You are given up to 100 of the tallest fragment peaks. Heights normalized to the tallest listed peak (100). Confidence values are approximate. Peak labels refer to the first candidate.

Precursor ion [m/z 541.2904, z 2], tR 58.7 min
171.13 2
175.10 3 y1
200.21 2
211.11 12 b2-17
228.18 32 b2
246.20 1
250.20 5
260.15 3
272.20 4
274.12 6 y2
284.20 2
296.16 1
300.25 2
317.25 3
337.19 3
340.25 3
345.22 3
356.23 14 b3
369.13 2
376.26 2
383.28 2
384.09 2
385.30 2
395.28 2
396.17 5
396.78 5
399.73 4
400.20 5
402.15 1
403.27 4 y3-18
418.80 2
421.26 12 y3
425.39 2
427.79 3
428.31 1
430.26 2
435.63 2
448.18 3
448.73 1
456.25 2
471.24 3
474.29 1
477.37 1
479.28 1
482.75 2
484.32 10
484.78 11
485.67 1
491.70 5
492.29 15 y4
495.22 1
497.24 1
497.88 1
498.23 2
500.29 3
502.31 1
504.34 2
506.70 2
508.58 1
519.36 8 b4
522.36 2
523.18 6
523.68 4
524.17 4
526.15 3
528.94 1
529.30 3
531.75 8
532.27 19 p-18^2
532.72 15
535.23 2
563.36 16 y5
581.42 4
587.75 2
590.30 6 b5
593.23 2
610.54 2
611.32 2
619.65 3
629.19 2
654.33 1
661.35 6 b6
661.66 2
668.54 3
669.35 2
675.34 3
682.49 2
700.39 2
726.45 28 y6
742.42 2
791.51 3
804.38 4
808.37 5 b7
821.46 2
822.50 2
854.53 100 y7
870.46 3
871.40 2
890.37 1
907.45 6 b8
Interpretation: VQQYAAFVR [near certain, 99%]
Molecular formula: C50H76N14O13
Calculated monoisotopic mass: 1080.5716 Da
Precursor mass error: -5.0 ppm
Intensity explained: 56%
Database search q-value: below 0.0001
Stretches of unproven order: V1-Q2

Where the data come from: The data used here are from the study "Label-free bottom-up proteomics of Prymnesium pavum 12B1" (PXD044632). The sample originates from Prymnesium parvum. Experimental condition: strain: 12B1; material: lyophilized cell pellet; extract: tryptic peptides (urea/SDS lysate). Proteolysis was carried out with trypsin. Precursors were fragmented using CID; instrument: Orbitrap Fusion. Fragment m/z values are accurate only to about 0.5.